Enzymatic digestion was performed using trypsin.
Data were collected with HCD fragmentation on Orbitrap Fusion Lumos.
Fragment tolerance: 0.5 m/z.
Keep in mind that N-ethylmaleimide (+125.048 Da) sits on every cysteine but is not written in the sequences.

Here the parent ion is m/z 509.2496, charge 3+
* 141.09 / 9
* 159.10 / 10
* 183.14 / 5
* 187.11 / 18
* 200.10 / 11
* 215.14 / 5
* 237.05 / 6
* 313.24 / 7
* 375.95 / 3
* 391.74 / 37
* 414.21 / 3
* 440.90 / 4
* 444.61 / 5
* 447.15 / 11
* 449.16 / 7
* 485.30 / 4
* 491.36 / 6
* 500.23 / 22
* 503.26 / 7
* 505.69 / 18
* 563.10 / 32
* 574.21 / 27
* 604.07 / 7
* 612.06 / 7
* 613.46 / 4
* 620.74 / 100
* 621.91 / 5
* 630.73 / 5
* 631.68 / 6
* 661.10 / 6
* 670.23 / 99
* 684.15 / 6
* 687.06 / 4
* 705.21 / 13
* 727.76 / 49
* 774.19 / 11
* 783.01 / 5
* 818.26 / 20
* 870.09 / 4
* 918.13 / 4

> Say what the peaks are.
159.10 [a2], 187.11 [b2], 313.24 [y2-18], 391.74 [y6^2], 449.16 [y7^2], 505.69 [y8^2], 563.10 [y9^2], 620.74 [y10^2], 670.23 [y11^2], 727.76 [y12^2]

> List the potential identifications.
ADVDDIDHLSNRR, probability 99%

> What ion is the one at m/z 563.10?
Assignment for m/z 563.10: y9^2, i.e. the last 9 residues (DIDHLSNRR), charge 2+.

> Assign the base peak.
The peak at m/z 620.74 is the ion y10^2, which here means the last 10 residues (DDIDHLSNRR), charge 2+.